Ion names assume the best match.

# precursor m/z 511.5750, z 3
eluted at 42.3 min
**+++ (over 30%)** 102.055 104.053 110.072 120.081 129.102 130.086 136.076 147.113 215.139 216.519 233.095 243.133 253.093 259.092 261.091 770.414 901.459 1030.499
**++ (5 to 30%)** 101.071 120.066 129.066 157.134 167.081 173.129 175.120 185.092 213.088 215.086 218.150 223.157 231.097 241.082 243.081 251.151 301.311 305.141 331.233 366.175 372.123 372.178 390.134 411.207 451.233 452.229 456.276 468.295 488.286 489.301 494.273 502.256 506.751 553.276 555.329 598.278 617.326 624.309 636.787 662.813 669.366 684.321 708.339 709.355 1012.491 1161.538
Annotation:
147.113	y1
218.150	y2
331.233	y3
468.295	y4
555.329	y5
669.366	y6
770.414	y7
901.459	y8
451.233	y8 2+
1030.499	y9
1161.538	y10
243.133	b2
372.178	b3
129.102	y1-H2O
130.086	y1-NH3
1012.491	y9-H2O
506.751	y9-H2O 2+
636.787	y11-H2O 2+
215.139	a2
215.086	int MT-H2O
223.157	int HL-CO
231.097	int EE-CO
233.095	int MT
241.082	int EE-H2O
243.081	int EM-H2O
251.151	int HL
259.092	int EE
261.091	int EM
372.123	int EEM-H2O
390.134	int EEM
102.055	imm(E)
104.053	imm(M)
110.072	imm(H)
Likeliest peptide: IEEMEMTNSHLAK, probability 0.99
PTMs: none
Molecular formula: C63H105N17O23S2
Calculated monoisotopic mass: 1531.7011 Da
Precursor error: +1.4 ppm
Cleavages seen: 11 of 12
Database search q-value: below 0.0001
Taxon: Mus musculus
Observed mass: 1531.703 Da
Residues whose order the peaks leave open: I1-E2

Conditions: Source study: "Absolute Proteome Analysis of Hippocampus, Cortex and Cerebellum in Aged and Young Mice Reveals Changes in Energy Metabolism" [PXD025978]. The sample analysed here came from Mus musculus. Conditions of this sample: strain: C57BL/10J; extract: SDS lysate, MED FASP LysC and trypsin digest. Protease: trypsin. Data were collected with HCD fragmentation on Q Exactive HF.